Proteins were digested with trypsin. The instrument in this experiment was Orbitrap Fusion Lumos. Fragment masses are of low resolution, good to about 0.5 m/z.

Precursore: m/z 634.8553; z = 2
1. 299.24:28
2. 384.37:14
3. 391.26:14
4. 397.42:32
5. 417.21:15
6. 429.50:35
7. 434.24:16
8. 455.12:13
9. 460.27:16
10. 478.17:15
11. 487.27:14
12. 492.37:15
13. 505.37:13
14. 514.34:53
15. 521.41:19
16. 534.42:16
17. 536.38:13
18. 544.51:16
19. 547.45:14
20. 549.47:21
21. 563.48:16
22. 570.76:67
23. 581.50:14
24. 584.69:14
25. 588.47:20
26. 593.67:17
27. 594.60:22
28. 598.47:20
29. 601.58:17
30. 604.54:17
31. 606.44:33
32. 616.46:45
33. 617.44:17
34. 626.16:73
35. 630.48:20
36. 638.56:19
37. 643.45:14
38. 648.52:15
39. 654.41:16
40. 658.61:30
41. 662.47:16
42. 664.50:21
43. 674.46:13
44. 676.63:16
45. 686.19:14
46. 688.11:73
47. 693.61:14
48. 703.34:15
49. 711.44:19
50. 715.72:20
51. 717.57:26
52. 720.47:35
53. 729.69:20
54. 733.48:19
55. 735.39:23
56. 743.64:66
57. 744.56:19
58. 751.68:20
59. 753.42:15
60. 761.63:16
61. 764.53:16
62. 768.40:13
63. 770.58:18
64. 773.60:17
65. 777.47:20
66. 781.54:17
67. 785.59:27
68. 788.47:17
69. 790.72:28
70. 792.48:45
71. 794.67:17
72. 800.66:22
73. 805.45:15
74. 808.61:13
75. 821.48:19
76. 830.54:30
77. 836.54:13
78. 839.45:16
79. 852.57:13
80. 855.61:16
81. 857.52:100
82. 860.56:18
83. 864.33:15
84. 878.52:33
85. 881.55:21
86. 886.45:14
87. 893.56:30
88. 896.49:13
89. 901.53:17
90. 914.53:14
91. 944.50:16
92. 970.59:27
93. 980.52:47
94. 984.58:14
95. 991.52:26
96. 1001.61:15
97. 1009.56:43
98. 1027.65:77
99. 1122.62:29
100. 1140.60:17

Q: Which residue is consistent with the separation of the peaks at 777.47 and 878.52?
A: They sit 101.05 apart, and that matches threonine (T) (residue mass 101.05).

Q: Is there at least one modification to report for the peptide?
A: None to report.

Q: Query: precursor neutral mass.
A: Using (m/z − 1.00728) × 2, the mass is 1267.696 Da.

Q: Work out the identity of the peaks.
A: 299.24 = b4; 391.26 = y3; 429.50 = y7(2+); 492.37 = y4; 514.34 = y9(2+); 570.76 = y10(2+); 606.44 = y11(2+); 626.16 = p-H2O(2+); 720.47 = y6; 777.47 = b8; 857.52 = y7; 860.56 = b9-H2O; 878.52 = b9; 970.59 = y8; 991.52 = b10-H2O; 1009.56 = b10; 1027.65 = y9; 1122.62 = b11; 1140.60 = y10

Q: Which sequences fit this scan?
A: GAIGIHDLTMLK - near certain, 99%

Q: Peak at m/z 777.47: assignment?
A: The m/z 777.47 peak is b8, meaning the first 8 residues (GAIGIHDL), charge 1+.

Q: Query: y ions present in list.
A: y3, y4, y6, y7, y8, y9, y10 and y11.

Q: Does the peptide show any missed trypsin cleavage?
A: No missed sites.